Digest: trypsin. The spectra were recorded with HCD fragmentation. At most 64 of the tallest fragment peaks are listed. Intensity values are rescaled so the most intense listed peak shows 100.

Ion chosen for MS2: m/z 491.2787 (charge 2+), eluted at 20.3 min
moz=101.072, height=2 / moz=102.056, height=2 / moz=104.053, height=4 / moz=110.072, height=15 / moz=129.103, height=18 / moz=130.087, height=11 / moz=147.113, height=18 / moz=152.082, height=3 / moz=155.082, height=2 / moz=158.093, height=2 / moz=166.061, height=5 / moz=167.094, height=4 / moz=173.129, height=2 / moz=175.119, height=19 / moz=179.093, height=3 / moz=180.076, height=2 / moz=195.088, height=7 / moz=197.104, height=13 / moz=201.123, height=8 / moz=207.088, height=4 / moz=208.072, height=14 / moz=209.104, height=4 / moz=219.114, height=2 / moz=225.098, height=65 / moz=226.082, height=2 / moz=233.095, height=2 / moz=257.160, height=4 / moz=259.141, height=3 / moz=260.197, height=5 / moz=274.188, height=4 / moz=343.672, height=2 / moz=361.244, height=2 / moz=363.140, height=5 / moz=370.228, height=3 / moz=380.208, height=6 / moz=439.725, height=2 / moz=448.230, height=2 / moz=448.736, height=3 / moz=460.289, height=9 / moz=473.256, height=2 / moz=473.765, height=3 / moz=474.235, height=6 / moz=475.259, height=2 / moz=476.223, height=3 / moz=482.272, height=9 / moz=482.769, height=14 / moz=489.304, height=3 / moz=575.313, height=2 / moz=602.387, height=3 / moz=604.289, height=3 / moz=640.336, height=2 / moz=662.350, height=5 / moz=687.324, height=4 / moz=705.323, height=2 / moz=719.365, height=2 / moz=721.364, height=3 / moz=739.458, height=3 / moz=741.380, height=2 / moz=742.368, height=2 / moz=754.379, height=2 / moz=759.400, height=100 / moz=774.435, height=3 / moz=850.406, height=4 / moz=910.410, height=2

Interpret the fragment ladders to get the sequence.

A precursor at m/z 491.2787 with charge 2+ means a neutral mass of 980.543 Da.

Starting from water plus a proton (19.018), the y series reads from the C-terminus:
y1 147.113: +128.095 = K
y2 260.197: +113.084 = L/I
y3 361.244: +101.047 = T
y4 489.304: +128.060 = Q
y5 602.387: +113.083 = L/I
y6 739.458: +137.071 = H
Whole peptide (MH+) minus the last y ion: 242.09 = maybe N + Q; order not shown

Sequence with mass gaps: [242.09 Da]HLQTLK. L is written for L/I.

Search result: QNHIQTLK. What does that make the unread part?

QN accounts for the 242.09 gap (calc. 242.102).
Whole peptide: calculated 980.540 Da, measured 980.543.

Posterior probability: 99%
Identified fragments: 101.07 = a1+ | 110.07 = Imm-H | 129.10 = y1-H2O+ | 130.09 = y1-NH3+ | 147.11 = y1+ | 225.10 = b2-H2O+ | 226.08 = b2-NH3+ | 260.20 = y2+ | 361.24 = y3+ | 363.14 = b3-NH3+ | 370.23 = y6++ | 476.22 = b4-NH3+ | 482.27 = p-H2O++ | 482.77 = p-NH3++ | 489.30 = y4+ | 602.39 = y5+ | 604.29 = b5-NH3+ | 705.32 = b6-NH3+ | 739.46 = y6+